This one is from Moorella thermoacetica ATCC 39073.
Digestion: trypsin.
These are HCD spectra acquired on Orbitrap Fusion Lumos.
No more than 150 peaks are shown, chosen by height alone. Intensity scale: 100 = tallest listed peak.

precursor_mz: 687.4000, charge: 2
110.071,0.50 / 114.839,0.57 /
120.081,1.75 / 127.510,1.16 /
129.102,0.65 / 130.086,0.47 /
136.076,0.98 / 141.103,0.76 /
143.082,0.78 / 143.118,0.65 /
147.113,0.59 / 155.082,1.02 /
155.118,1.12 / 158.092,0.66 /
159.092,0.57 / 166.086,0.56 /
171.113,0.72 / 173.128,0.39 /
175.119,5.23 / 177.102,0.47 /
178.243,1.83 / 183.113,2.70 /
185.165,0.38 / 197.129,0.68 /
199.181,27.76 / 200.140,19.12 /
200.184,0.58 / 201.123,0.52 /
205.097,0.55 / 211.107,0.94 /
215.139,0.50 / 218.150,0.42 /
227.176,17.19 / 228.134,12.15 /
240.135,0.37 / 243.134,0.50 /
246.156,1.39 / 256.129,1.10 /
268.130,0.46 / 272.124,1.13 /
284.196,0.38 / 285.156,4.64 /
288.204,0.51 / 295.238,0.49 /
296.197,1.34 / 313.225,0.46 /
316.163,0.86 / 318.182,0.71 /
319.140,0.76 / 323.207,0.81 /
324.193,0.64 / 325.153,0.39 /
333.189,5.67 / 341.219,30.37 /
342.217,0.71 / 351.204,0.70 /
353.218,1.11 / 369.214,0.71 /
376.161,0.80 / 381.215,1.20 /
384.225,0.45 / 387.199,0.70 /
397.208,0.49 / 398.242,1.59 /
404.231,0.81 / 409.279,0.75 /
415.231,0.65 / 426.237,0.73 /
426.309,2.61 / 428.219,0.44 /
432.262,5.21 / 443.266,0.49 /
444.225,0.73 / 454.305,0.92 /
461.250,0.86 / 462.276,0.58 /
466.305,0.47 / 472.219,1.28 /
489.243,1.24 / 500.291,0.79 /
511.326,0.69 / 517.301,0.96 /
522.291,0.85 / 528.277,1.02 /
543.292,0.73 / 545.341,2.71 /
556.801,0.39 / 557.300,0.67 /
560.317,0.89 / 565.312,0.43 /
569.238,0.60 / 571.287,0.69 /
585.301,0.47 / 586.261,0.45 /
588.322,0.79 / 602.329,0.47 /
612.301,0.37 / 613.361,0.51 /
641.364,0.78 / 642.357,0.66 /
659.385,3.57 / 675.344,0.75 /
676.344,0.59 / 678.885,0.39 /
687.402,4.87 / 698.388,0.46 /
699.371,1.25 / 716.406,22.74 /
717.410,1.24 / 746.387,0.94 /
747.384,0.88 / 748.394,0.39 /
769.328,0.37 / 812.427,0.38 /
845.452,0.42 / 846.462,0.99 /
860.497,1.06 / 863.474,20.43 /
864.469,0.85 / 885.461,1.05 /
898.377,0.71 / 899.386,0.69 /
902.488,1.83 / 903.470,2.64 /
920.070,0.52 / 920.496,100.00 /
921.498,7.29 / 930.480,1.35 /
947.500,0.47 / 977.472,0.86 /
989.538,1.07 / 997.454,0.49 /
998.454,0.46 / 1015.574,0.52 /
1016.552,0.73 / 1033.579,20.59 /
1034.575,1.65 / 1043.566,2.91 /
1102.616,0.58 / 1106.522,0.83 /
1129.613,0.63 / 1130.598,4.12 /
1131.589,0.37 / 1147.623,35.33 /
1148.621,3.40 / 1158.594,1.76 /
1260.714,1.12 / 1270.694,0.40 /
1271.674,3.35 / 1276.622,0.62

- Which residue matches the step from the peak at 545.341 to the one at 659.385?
  It works out to 114.044, which fits asparagine (N) (residue mass 114.043).

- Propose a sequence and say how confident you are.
  LINIGFGNIVSAR
Reliability: 99%
Lower-ranked matches: -

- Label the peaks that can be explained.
  y1 at 175.119, y2 at 246.156, y3 at 333.189, y4 at 432.262, y5 at 545.341, y6 at 659.385, y7 at 716.406, y8 at 863.474, y9 at 920.496, y10 at 1033.579, y11 at 1147.623, y12 at 1260.714, b2 at 227.176, b3 at 341.219, b4 at 454.305, b5 at 511.326, y1-NH3 at 158.092, y3-NH3 at 316.163, y4-NH3 at 415.231, y6-NH3 at 642.357, y9-H2O at 902.488, y9-NH3 at 903.470, y10-H2O at 1015.574, y10-NH3 at 1016.552, y11-H2O at 1129.613, y11-NH3 at 1130.598, y11-H2O++ at 565.312, b3-H2O at 323.207, b3-NH3 at 324.193, b6-NH3 at 641.364, b7-NH3 at 698.388, b8-NH3 at 812.427, a2 at 199.181, a3 at 313.225, a4 at 426.309, parent-NH3++ at 678.885, parent++ at 687.402, internal-IG-CO at 143.118, internal-IG at 171.113, internal-GF-CO at 177.102, internal-IN-CO at 200.140, internal-GF at 205.097, internal-IN at 228.134, internal-NIG at 285.156, internal-IGF at 318.182, internal-FGN at 319.140, internal-GFGN at 376.161, internal-GNIV at 384.225, internal-INIG at 398.242, imm(F) at 120.081, a2 iso1 at 200.184, y7 iso1 at 717.410, y9 iso1 at 921.498, y10 iso1 at 1034.575, y11 iso1 at 1148.621
Likely co-fragmented peptide: AAELEADVILMAK/2 at m/z 687.37, with b2 at 143.082, y1 at 147.113, y2 at 218.150, b3 at 272.124, y4 at 462.276, y8 at 860.497, y9 at 989.538, y10 at 1102.616